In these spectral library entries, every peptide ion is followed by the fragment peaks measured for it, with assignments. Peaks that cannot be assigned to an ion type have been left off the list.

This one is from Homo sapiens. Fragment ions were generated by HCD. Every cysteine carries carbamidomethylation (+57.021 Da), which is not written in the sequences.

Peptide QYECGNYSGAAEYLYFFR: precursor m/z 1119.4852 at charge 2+
#1 175.119	22 <y1>
#2 275.102	16 <b2-NH3>
#3 322.187	30 <y2>
#4 332.102	35 <internal CGN>
#5 404.145	20 <b3-NH3>
#6 421.170	26 <b3>
#7 469.256	54 <y3>
#8 564.174	16 <b4-NH3>
#9 632.319	64 <y4>
#10 735.237	20 <b6-NH3>
#11 745.405	38 <y5>
#12 898.304	82 <b7-NH3>
#13 908.467	49 <y6>
#14 1037.507	42 <y7>
#15 1108.547	52 <y8>
#16 1179.580	17 <y9>
#17 1236.601	69 <y10>
#18 1323.636	100 <y11>
#19 1486.705	37 <y12>
#20 1600.751	10 <y13>
#21 1601.757	13 <y13 M+1>
Estimated probability: 99%

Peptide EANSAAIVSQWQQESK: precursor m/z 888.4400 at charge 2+
#1 201.087	9 <b2>
#2 273.119	7 <internal ANS>
#3 297.122	10 <b3-H2O>
#4 344.159	6 <internal ANSA>
#5 384.153	7 <b4-H2O>
#6 402.166	6 <b4>
#7 455.191	34 <b5-H2O>
#8 474.223	6 <y4-NH3>
#9 491.249	11 <y4>
#10 526.231	38 <b6-H2O>
#11 527.217	26 <b6-NH3>
#12 544.239	28 <b6>
#13 602.282	8 <y5-NH3>
#14 619.307	13 <y5>
#15 639.322	10 <b7-H2O>
#16 640.296	21 <b7-NH3>
#17 805.389	35 <y6>
#18 933.453	11 <y7>
#19 1020.480	100 <y8>
#20 1119.545	94 <y9>
#21 1232.647	53 <y10>
#22 1303.662	50 <y11>
Estimated probability: 99%

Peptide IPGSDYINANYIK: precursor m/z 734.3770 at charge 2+
#1 129.103	19 <y1-H2O>
#2 130.087	12 <y1-NH3>
#3 136.076	34 <immonium Y>
#4 147.113	28 <y1>
#5 155.082	17 <internal PG>
#6 183.150	15 <a2>
#7 211.144	9 <b2>
#8 242.113	11 <internal PGS>
#9 260.197	13 <y2>
#10 357.141	27 <internal PGSD>
#11 423.260	8 <y3>
#12 520.205	14 <internal PGSDY>
#13 537.304	10 <y4>
#14 608.341	9 <y5>
#15 633.290	13 <b6>
#16 668.831	13 <y12-H2O++>
#17 677.836	100 <y12++>
#18 722.383	26 <y6>
#19 835.467	20 <y7>
#20 998.531	20 <y8>
#21 1113.559	9 <y9>
#22 1200.587	12 <y10>
#23 1208.557	9 <b11>
#24 1257.611	42 <y11>
#25 1354.671	11 <y12>
Estimated probability: 99%

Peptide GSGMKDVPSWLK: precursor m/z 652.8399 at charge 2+
#1 129.103	84 <y1-H2O>
#2 130.087	45 <y1-NH3>
#3 147.113	75 <y1>
#4 159.092	82 <immonium W>
#5 184.072	29 <b3-H2O>
#6 260.198	62 <y2>
#7 365.219	21 <y6++>
#8 446.279	17 <y3>
#9 533.310	32 <y4>
#10 576.246	26 <b6>
#11 580.814	20 <y10++>
#12 630.365	100 <y5>
#13 643.834	34 <precursor-H2O++>
#14 675.315	62 <b7>
#15 729.433	48 <y6>
#16 841.388	24 <b9-H2O>
#17 844.461	67 <y7>
#18 859.400	53 <b9>
#19 972.556	47 <y8>
#20 1045.481	57 <b10>
#21 1158.572	27 <b11>
Estimated probability: 99%

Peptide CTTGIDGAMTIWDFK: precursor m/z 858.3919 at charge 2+
#1 120.082	4 <immonium F>
#2 129.103	4 <y1-H2O>
#3 147.113	13 <y1>
#4 244.093	3 <internal DGA>
#5 286.139	11 <internal GID>
#6 294.181	39 <y2>
#7 409.209	29 <y3>
#8 595.288	72 <y4>
#9 708.368	16 <y5>
#10 809.415	26 <y6>
#11 940.459	41 <y7>
#12 1011.503	6 <y8>
#13 1068.520	44 <y9>
#14 1165.536	12 <y10-H2O>
#15 1183.544	100 <y10>
Estimated probability: 99%